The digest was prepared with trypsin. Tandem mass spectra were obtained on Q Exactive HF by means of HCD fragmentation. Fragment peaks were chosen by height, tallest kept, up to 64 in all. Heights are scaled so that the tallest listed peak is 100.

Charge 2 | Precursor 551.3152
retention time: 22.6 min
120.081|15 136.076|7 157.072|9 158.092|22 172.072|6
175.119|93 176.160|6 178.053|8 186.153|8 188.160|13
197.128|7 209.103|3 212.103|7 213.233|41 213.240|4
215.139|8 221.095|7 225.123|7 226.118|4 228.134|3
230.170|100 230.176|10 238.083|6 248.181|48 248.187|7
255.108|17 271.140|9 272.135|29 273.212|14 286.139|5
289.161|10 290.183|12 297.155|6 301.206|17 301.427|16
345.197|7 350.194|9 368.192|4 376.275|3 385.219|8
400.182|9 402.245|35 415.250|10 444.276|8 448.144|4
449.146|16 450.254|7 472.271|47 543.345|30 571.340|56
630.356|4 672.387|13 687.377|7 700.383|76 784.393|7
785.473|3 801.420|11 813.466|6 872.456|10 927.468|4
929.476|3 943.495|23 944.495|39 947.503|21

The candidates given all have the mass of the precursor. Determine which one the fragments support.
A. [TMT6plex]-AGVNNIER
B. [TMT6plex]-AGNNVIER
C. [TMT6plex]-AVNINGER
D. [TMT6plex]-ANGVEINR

[TMT6plex]-ANGVEINR, listed as D. b and y ions with a match: 4 for A, 5 for B, 3 for C and 12 for D.

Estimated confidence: very strong
Fragment annotation: 158.092 (y1-NH3), 172.072 (int NG), 175.119 (y1), 228.134 (int IN), 230.170 (whole tag), 271.140 (int NGV), 272.135 (y2-NH3), 273.212 (a1), 286.139 (int GVE), 289.161 (y2), 301.206 (b1), 385.219 (y3-NH3), 400.182 (int NGVE), 402.245 (y3), 415.250 (b2), 444.276 (a3), 472.271 (b3), 543.345 (a4), 571.340 (b4), 630.356 (y5), 672.387 (a5), 687.377 (y6), 700.383 (b5), 784.393 (y7-NH3), 785.473 (a6), 801.420 (y7), 813.466 (b6)